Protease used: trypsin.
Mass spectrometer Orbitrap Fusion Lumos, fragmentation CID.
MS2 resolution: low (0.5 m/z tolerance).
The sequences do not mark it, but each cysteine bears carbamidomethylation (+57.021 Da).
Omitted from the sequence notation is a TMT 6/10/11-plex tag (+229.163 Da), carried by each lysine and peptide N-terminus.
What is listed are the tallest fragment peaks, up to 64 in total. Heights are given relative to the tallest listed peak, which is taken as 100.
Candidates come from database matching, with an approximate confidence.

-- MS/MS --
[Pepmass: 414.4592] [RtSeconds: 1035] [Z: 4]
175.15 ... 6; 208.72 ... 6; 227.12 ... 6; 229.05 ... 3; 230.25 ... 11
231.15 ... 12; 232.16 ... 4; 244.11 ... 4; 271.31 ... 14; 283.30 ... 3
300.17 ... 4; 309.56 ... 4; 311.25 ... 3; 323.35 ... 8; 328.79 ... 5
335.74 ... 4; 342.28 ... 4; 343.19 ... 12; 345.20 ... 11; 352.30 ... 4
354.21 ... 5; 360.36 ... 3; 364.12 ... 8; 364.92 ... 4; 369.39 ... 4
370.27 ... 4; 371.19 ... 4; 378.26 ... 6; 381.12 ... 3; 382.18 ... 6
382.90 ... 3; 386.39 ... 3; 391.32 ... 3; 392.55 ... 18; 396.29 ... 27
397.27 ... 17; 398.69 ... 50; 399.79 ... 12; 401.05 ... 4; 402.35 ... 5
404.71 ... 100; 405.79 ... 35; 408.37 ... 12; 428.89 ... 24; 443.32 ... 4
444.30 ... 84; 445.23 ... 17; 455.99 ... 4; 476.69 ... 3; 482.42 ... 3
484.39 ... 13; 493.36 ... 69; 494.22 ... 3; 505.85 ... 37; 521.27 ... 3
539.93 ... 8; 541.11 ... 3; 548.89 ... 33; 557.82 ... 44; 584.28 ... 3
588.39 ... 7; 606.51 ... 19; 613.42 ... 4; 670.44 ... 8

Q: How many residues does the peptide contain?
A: 11 residues long.

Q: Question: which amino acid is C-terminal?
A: Arginine, R.

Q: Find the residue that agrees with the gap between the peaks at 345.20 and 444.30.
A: Measured gap 99.10 versus residue mass 99.07: a match to valine (V).

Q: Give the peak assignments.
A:
  175.15 y1
  428.89 y6^2
  493.36 y7^2
  557.82 y8^2
  606.51 y9^2
  404.71 y9^3
  345.20 b1
  444.30 b2
  271.31 b3^2
  670.44 b4
  484.39 y7-H2O^2
  445.23 b2 isotope

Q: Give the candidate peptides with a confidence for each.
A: DVPEEQEHMRR, 99%

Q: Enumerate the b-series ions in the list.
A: b1, b2, b3 and b4.

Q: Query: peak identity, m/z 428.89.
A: m/z: 428.89 | Ion: y6^2 | Description: the last 6 residues (QEHMRR), charge 2+

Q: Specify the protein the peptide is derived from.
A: 1-acyl-sn-glycerol-3-phosphate acyltransferase epsilon (AGPAT5, Q9NUQ2), residues 269 to 279.